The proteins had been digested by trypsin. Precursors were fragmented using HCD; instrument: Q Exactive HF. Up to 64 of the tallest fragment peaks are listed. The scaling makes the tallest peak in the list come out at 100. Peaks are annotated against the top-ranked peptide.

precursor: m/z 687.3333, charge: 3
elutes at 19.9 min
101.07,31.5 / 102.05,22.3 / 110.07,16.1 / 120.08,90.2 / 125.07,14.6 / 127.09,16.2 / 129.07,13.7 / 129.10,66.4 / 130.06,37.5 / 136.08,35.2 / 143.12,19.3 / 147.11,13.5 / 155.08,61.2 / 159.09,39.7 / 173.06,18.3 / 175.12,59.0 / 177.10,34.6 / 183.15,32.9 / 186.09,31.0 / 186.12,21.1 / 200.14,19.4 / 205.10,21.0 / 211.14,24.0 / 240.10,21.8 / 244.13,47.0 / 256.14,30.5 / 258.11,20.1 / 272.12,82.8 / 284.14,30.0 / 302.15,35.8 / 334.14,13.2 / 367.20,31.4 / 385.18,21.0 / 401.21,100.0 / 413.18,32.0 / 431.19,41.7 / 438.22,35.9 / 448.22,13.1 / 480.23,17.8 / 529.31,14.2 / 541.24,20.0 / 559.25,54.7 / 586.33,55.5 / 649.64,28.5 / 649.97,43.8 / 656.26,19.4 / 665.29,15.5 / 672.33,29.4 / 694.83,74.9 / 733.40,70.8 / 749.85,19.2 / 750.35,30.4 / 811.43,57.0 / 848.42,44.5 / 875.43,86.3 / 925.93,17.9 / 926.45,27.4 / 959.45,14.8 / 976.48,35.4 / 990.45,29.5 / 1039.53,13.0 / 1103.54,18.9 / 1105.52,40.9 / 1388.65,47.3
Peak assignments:
Q immonium	101.07
E immonium	102.05
F immonium	120.08
W immonium	159.09
y_1	175.12
a_2	183.15
b_2	211.14
internal-PGF	302.15
internal-GFE	334.14
y_6^2+	367.20
y_3	401.21
internal-PWE	413.18
internal-PGFE	431.19
internal-DFGK	448.22
y_8-NH3^2+	480.23
y_4	529.31
internal-EQPW	541.24
internal-PGFEQ	559.25
y_5	586.33
y_16^3+	649.64
y_16^3+ M+1	649.97
internal-PWEQD	656.26
b_6	672.33
y_11^2+	694.83
y_6	733.40
y_12-H2O^2+	749.85
y_12-NH3^2+	750.35
y_7	848.42
y_8-NH3	959.45
y_8	976.48
y_9	1105.52
y_11	1388.65
Peptide: IPGFEQPWEQDFGKPER
Match confidence: 99%
Modified residues: none; Molecular formula: C95H134N24O28; Explained intensity: 55%; Bond coverage: 11 of 16; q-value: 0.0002; Measured neutral mass: 2058.978 Da; Residues the ladder does not order: G3-Q6, P7-W8, P15-E16